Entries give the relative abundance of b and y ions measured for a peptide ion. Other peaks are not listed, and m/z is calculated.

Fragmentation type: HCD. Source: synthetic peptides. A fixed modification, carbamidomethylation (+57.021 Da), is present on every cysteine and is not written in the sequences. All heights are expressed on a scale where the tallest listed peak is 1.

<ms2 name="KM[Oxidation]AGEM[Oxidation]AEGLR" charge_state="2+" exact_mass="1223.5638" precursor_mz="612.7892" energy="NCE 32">
<ms2>
<Peak mz="175.119" intensity="0.220" label="y1+"/>
<Peak mz="276.138" intensity="0.240" label="b2+"/>
<Peak mz="288.203" intensity="0.020" label="y2+"/>
<Peak mz="345.224" intensity="0.370" label="y3+"/>
<Peak mz="346.673" intensity="0.010" label="y6++"/>
<Peak mz="347.175" intensity="0.080" label="b3+"/>
<Peak mz="404.196" intensity="0.020" label="b4+"/>
<Peak mz="439.705" intensity="0.030" label="y8++"/>
<Peak mz="474.267" intensity="0.110" label="y4+"/>
<Peak mz="475.224" intensity="0.030" label="y9++"/>
<Peak mz="533.239" intensity="0.050" label="b5+"/>
<Peak mz="545.304" intensity="0.200" label="y5+"/>
<Peak mz="692.340" intensity="0.210" label="y6+"/>
<Peak mz="751.311" intensity="0.020" label="b7+"/>
<Peak mz="821.382" intensity="0.090" label="y7+"/>
<Peak mz="878.404" intensity="0.410" label="y8+"/>
<Peak mz="880.354" intensity="0.030" label="b8+"/>
<Peak mz="937.375" intensity="0.020" label="b9+"/>
<Peak mz="949.441" intensity="1.000" label="y9+"/>
<Peak mz="1050.459" intensity="0.030" label="b10+"/>
<Peak mz="1096.476" intensity="0.380" label="y10+"/>
</ms2>
</ms2>

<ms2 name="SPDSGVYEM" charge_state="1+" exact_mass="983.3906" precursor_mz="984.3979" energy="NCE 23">
<ms2>
<Peak mz="185.092" intensity="0.010" label="b2+"/>
<Peak mz="279.101" intensity="0.020" label="y2+"/>
<Peak mz="300.119" intensity="0.050" label="b3+"/>
<Peak mz="387.151" intensity="0.070" label="b4+"/>
<Peak mz="442.164" intensity="0.060" label="y3+"/>
<Peak mz="444.173" intensity="0.140" label="b5+"/>
<Peak mz="541.233" intensity="0.020" label="y4+"/>
<Peak mz="543.241" intensity="1.000" label="b6+"/>
<Peak mz="598.254" intensity="0.030" label="y5+"/>
<Peak mz="685.286" intensity="0.080" label="y6+"/>
<Peak mz="706.304" intensity="0.550" label="b7+"/>
<Peak mz="800.313" intensity="0.020" label="y7+"/>
<Peak mz="835.347" intensity="0.730" label="b8+"/>
<Peak mz="897.366" intensity="0.040" label="y8+"/>
</ms2>
</ms2>

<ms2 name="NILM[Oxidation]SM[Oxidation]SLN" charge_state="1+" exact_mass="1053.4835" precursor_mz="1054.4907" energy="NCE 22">
<ms2>
<Peak mz="341.218" intensity="0.050" label="b3+"/>
<Peak mz="480.212" intensity="0.060" label="y4+"/>
<Peak mz="488.254" intensity="0.280" label="b4+"/>
<Peak mz="567.244" intensity="0.290" label="y5+"/>
<Peak mz="575.286" intensity="0.150" label="b5+"/>
<Peak mz="714.280" intensity="0.370" label="y6+"/>
<Peak mz="722.321" intensity="0.410" label="b6+"/>
<Peak mz="809.353" intensity="0.420" label="b7+"/>
<Peak mz="827.364" intensity="0.570" label="y7+"/>
<Peak mz="922.437" intensity="1.000" label="b8+"/>
<Peak mz="940.448" intensity="0.040" label="y8+"/>
</ms2>
</ms2>

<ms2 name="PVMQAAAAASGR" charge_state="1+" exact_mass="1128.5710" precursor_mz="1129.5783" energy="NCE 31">
<ms2>
<Peak mz="175.119" intensity="0.370" label="y1+"/>
<Peak mz="197.128" intensity="0.130" label="b2+"/>
<Peak mz="319.172" intensity="0.210" label="y3+"/>
<Peak mz="328.169" intensity="0.150" label="b3+"/>
<Peak mz="390.210" intensity="0.190" label="y4+"/>
<Peak mz="456.228" intensity="0.590" label="b4+"/>
<Peak mz="461.247" intensity="0.230" label="y5+"/>
<Peak mz="527.265" intensity="0.590" label="b5+"/>
<Peak mz="532.284" intensity="0.220" label="y6+"/>
<Peak mz="598.302" intensity="0.710" label="b6+"/>
<Peak mz="669.339" intensity="1.000" label="b7+"/>
<Peak mz="674.358" intensity="0.240" label="y8+"/>
<Peak mz="740.376" intensity="0.670" label="b8+"/>
<Peak mz="811.413" intensity="0.510" label="b9+"/>
<Peak mz="898.445" intensity="0.170" label="b10+"/>
</ms2>
</ms2>

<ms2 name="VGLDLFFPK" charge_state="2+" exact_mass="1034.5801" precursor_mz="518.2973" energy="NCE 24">
<ms2>
<Peak mz="147.113" intensity="0.030" label="y1+"/>
<Peak mz="157.097" intensity="0.310" label="b2+"/>
<Peak mz="244.166" intensity="0.370" label="y2+"/>
<Peak mz="270.181" intensity="0.150" label="b3+"/>
<Peak mz="385.208" intensity="0.190" label="b4+"/>
<Peak mz="391.234" intensity="0.200" label="y3+"/>
<Peak mz="440.252" intensity="0.280" label="y7++"/>
<Peak mz="468.763" intensity="0.030" label="y8++"/>
<Peak mz="498.292" intensity="0.070" label="b5+"/>
<Peak mz="538.302" intensity="0.290" label="y4+"/>
<Peak mz="645.361" intensity="0.060" label="b6+"/>
<Peak mz="651.386" intensity="0.260" label="y5+"/>
<Peak mz="766.413" intensity="0.690" label="y6+"/>
<Peak mz="792.429" intensity="0.070" label="b7+"/>
<Peak mz="879.497" intensity="0.410" label="y7+"/>
<Peak mz="936.519" intensity="1.000" label="y8+"/>
</ms2>
</ms2>

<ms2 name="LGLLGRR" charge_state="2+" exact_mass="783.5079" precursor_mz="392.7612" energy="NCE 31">
<ms2>
<Peak mz="171.113" intensity="0.381" label="b2+"/>
<Peak mz="175.119" intensity="1.000" label="y1+"/>
<Peak mz="251.166" intensity="0.214" label="y4++"/>
<Peak mz="284.197" intensity="0.428" label="b3+"/>
<Peak mz="307.708" intensity="0.536" label="y5++"/>
<Peak mz="331.220" intensity="0.036" label="y2+"/>
<Peak mz="336.219" intensity="0.988" label="y6++"/>
<Peak mz="388.242" intensity="0.452" label="y3+"/>
<Peak mz="397.281" intensity="0.024" label="b4+"/>
<Peak mz="501.326" intensity="0.417" label="y4+"/>
<Peak mz="610.404" intensity="0.190" label="b6+"/>
<Peak mz="614.410" intensity="0.095" label="y5+"/>
<Peak mz="671.431" intensity="0.464" label="y6+"/>
</ms2>
</ms2>

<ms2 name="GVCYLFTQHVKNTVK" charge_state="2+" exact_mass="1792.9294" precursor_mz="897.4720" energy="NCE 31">
<ms2>
<Peak mz="147.113" intensity="0.190" label="y1+"/>
<Peak mz="157.097" intensity="0.110" label="b2+"/>
<Peak mz="246.181" intensity="0.150" label="y2+"/>
<Peak mz="317.128" intensity="1.000" label="b3+"/>
<Peak mz="347.229" intensity="0.140" label="y3+"/>
<Peak mz="461.272" intensity="0.330" label="y4+"/>
<Peak mz="480.191" intensity="0.300" label="b4+"/>
<Peak mz="589.367" intensity="0.440" label="y5+"/>
<Peak mz="593.275" intensity="0.250" label="b5+"/>
<Peak mz="601.338" intensity="0.130" label="y10++"/>
<Peak mz="657.880" intensity="0.200" label="y11++"/>
<Peak mz="688.435" intensity="0.220" label="y6+"/>
<Peak mz="724.361" intensity="0.060" label="b12++"/>
<Peak mz="739.412" intensity="0.260" label="y12++"/>
<Peak mz="740.344" intensity="0.130" label="b6+"/>
<Peak mz="774.885" intensity="0.140" label="b13++"/>
<Peak mz="819.427" intensity="0.610" label="y13++"/>
<Peak mz="824.419" intensity="0.120" label="b14++"/>
<Peak mz="825.494" intensity="0.370" label="y7+"/>
<Peak mz="841.391" intensity="0.060" label="b7+"/>
<Peak mz="953.553" intensity="0.230" label="y8+"/>
<Peak mz="1054.600" intensity="0.700" label="y9+"/>
<Peak mz="1106.509" intensity="0.200" label="b9+"/>
<Peak mz="1201.669" intensity="0.870" label="y10+"/>
<Peak mz="1205.577" intensity="0.240" label="b10+"/>
<Peak mz="1314.753" intensity="0.380" label="y11+"/>
<Peak mz="1333.672" intensity="0.080" label="b11+"/>
<Peak mz="1447.715" intensity="0.050" label="b12+"/>
<Peak mz="1477.816" intensity="0.230" label="y12+"/>
<Peak mz="1548.763" intensity="0.060" label="b13+"/>
</ms2>
</ms2>

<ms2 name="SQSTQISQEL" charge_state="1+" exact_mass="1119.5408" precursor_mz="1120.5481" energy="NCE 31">
<ms2>
<Peak mz="132.102" intensity="0.040" label="y1+"/>
<Peak mz="216.098" intensity="1.000" label="b2+"/>
<Peak mz="261.145" intensity="0.070" label="y2+"/>
<Peak mz="303.130" intensity="0.370" label="b3+"/>
<Peak mz="389.203" intensity="0.110" label="y3+"/>
<Peak mz="404.178" intensity="0.180" label="b4+"/>
<Peak mz="476.235" intensity="0.140" label="y4+"/>
<Peak mz="532.236" intensity="0.640" label="b5+"/>
<Peak mz="645.320" intensity="0.710" label="b6+"/>
<Peak mz="732.352" intensity="0.110" label="b7+"/>
<Peak mz="989.453" intensity="0.110" label="b9+"/>
</ms2>
</ms2>

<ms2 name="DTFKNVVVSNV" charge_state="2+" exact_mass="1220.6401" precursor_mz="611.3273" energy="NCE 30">
<ms2>
<Peak mz="118.086" intensity="0.090" label="y1+"/>
<Peak mz="217.082" intensity="0.100" label="b2+"/>
<Peak mz="232.129" intensity="0.480" label="y2+"/>
<Peak mz="319.161" intensity="0.420" label="y3+"/>
<Peak mz="353.182" intensity="0.090" label="b6++"/>
<Peak mz="364.150" intensity="0.030" label="b3+"/>
<Peak mz="402.716" intensity="0.230" label="b7++"/>
<Peak mz="418.230" intensity="0.120" label="y4+"/>
<Peak mz="452.250" intensity="0.100" label="b8++"/>
<Peak mz="492.245" intensity="0.080" label="b4+"/>
<Peak mz="495.766" intensity="0.060" label="b9++"/>
<Peak mz="606.288" intensity="0.140" label="b5+"/>
<Peak mz="705.357" intensity="0.790" label="b6+"/>
<Peak mz="804.425" intensity="1.000" label="b7+"/>
<Peak mz="903.493" intensity="0.390" label="b8+"/>
<Peak mz="990.525" intensity="0.130" label="b9+"/>
<Peak mz="1005.573" intensity="0.040" label="y9+"/>
<Peak mz="1104.568" intensity="0.040" label="b10+"/>
</ms2>
</ms2>

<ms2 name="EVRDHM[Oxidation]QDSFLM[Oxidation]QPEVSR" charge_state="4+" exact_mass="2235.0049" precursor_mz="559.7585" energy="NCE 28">
<ms2>
<Peak mz="175.119" intensity="0.030" label="y1+"/>
<Peak mz="262.151" intensity="0.040" label="y2+"/>
<Peak mz="294.161" intensity="0.280" label="y5++"/>
<Peak mz="361.219" intensity="0.120" label="y3+"/>
<Peak mz="431.708" intensity="0.020" label="y7++"/>
<Peak mz="490.262" intensity="0.110" label="y4+"/>
<Peak mz="507.887" intensity="0.060" label="b12+++"/>
<Peak mz="514.217" intensity="0.070" label="b8++"/>
<Peak mz="557.733" intensity="0.200" label="b9++"/>
<Peak mz="587.315" intensity="1.000" label="y5+"/>
<Peak mz="631.267" intensity="0.560" label="b10++"/>
<Peak mz="637.305" intensity="0.040" label="b5+"/>
<Peak mz="687.809" intensity="0.620" label="b11++"/>
<Peak mz="715.373" intensity="0.180" label="y6+"/>
<Peak mz="761.327" intensity="0.210" label="b12++"/>
<Peak mz="825.356" intensity="0.050" label="b13++"/>
<Peak mz="862.409" intensity="0.020" label="y7+"/>
<Peak mz="1261.527" intensity="0.020" label="b10+"/>
</ms2>
</ms2>

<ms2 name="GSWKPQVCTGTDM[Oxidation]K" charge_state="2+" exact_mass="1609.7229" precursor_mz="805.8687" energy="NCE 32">
<ms2>
<Peak mz="147.113" intensity="0.040" label="y1+"/>
<Peak mz="294.148" intensity="0.260" label="y2+"/>
<Peak mz="331.140" intensity="0.040" label="b3+"/>
<Peak mz="409.175" intensity="0.030" label="y3+"/>
<Peak mz="567.244" intensity="0.040" label="y5+"/>
<Peak mz="576.755" intensity="0.070" label="y10++"/>
<Peak mz="640.802" intensity="0.130" label="y11++"/>
<Peak mz="668.292" intensity="0.080" label="y6+"/>
<Peak mz="684.346" intensity="0.060" label="b6+"/>
<Peak mz="733.842" intensity="0.020" label="y12++"/>
<Peak mz="828.323" intensity="0.130" label="y7+"/>
<Peak mz="927.391" intensity="0.100" label="y8+"/>
<Peak mz="1044.493" intensity="0.030" label="b9+"/>
<Peak mz="1055.450" intensity="0.030" label="y9+"/>
<Peak mz="1152.502" intensity="1.000" label="y10+"/>
<Peak mz="1317.589" intensity="0.100" label="b12+"/>
</ms2>
</ms2>

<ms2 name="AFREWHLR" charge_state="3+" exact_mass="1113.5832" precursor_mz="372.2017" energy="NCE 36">
<ms2>
<Peak mz="175.119" intensity="1.000" label="y1+"/>
<Peak mz="213.135" intensity="0.220" label="y3++"/>
<Peak mz="219.113" intensity="0.070" label="b2+"/>
<Peak mz="288.203" intensity="0.940" label="y2+"/>
<Peak mz="306.174" intensity="0.010" label="y4++"/>
<Peak mz="375.214" intensity="0.370" label="b3+"/>
<Peak mz="425.262" intensity="0.570" label="y3+"/>
<Peak mz="448.746" intensity="0.080" label="y6++"/>
<Peak mz="504.257" intensity="0.190" label="b4+"/>
<Peak mz="522.280" intensity="0.190" label="y7++"/>
<Peak mz="611.341" intensity="0.190" label="y4+"/>
<Peak mz="690.336" intensity="0.030" label="b5+"/>
<Peak mz="740.384" intensity="0.160" label="y5+"/>
</ms2>
</ms2>

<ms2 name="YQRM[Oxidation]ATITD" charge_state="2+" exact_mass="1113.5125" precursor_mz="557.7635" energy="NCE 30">
<ms2>
<Peak mz="134.045" intensity="0.080" label="y1+"/>
<Peak mz="235.092" intensity="1.000" label="y2+"/>
<Peak mz="292.129" intensity="0.040" label="b2+"/>
<Peak mz="333.655" intensity="0.030" label="b5++"/>
<Peak mz="348.177" intensity="0.050" label="y3+"/>
<Peak mz="384.179" intensity="0.200" label="b6++"/>
<Peak mz="440.721" intensity="0.060" label="b7++"/>
<Peak mz="448.230" intensity="0.030" label="b3+"/>
<Peak mz="491.245" intensity="0.190" label="b8++"/>
<Peak mz="595.266" intensity="0.040" label="b4+"/>
<Peak mz="666.303" intensity="0.090" label="b5+"/>
<Peak mz="667.297" intensity="0.020" label="y6+"/>
<Peak mz="767.350" intensity="0.380" label="b6+"/>
<Peak mz="823.398" intensity="0.060" label="y7+"/>
<Peak mz="880.435" intensity="0.580" label="b7+"/>
<Peak mz="981.482" intensity="0.030" label="b8+"/>
</ms2>
</ms2>

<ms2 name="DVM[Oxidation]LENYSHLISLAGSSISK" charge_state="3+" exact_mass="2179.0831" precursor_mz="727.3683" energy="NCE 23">
<ms2>
<Peak mz="147.113" intensity="0.036" label="y1+"/>
<Peak mz="215.103" intensity="0.322" label="b2+"/>
<Peak mz="234.145" intensity="0.071" label="y2+"/>
<Peak mz="362.138" intensity="0.679" label="b3+"/>
<Peak mz="381.721" intensity="0.036" label="y8++"/>
<Peak mz="425.237" intensity="0.107" label="y9++"/>
<Peak mz="434.261" intensity="0.036" label="y4+"/>
<Peak mz="475.222" intensity="0.143" label="b4+"/>
<Peak mz="521.293" intensity="0.107" label="y5+"/>
<Peak mz="553.235" intensity="0.107" label="b9++"/>
<Peak mz="578.314" intensity="0.821" label="y6+"/>
<Peak mz="604.265" intensity="0.071" label="b5+"/>
<Peak mz="606.851" intensity="0.071" label="y12++"/>
<Peak mz="609.777" intensity="0.286" label="b10++"/>
<Peak mz="649.352" intensity="0.643" label="y7+"/>
<Peak mz="650.367" intensity="0.393" label="y13++"/>
<Peak mz="666.319" intensity="0.250" label="b11++"/>
<Peak mz="709.835" intensity="0.322" label="b12++"/>
<Peak mz="731.899" intensity="0.107" label="y14++"/>
<Peak mz="762.436" intensity="0.214" label="y8+"/>
<Peak mz="766.377" intensity="0.036" label="b13++"/>
<Peak mz="788.920" intensity="0.393" label="y15++"/>
<Peak mz="801.895" intensity="0.214" label="b14++"/>
<Peak mz="849.468" intensity="1.000" label="y9+"/>
<Peak mz="853.441" intensity="0.643" label="y16++"/>
<Peak mz="881.371" intensity="0.036" label="b7+"/>
<Peak mz="909.983" intensity="1.000" label="y17++"/>
<Peak mz="962.552" intensity="0.143" label="y10+"/>
<Peak mz="983.501" intensity="0.786" label="y18++"/>
<Peak mz="1075.636" intensity="0.036" label="y11+"/>
<Peak mz="1218.546" intensity="0.143" label="b10+"/>
<Peak mz="1331.630" intensity="0.071" label="b11+"/>
</ms2>
</ms2>